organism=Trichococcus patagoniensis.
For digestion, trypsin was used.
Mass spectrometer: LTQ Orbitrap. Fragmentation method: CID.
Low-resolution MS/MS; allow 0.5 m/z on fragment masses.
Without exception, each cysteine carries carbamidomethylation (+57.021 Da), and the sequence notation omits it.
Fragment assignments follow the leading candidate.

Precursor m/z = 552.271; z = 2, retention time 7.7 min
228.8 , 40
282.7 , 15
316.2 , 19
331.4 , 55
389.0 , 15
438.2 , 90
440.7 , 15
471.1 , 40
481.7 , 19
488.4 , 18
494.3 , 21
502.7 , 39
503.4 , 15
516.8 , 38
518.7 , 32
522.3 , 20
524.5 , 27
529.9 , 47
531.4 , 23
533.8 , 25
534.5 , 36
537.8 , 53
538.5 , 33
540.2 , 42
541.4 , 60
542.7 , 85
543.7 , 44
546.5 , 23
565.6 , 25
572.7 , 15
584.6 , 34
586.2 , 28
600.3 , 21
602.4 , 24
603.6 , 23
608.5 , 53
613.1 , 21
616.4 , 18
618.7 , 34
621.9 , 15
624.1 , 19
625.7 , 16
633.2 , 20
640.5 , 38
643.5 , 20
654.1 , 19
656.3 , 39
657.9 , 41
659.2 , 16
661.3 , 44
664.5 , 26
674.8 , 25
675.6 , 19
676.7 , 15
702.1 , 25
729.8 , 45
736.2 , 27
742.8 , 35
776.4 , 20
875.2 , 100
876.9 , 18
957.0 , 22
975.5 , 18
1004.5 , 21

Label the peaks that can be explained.
y5: 661.3
y6: 776.4
y7: 875.2
y7(2+): 438.2
y8: 1004.5
y8(2+): 502.7
b2: 228.8

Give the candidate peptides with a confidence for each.
VEVDDRNEK [secure, 99%]

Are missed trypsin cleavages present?
It contains 1, located after R6.

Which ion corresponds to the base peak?
m/z 875.2: y7, the last 7 residues (VDDRNEK), charge 1+.

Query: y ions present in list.
y5, y6, y7 and y8.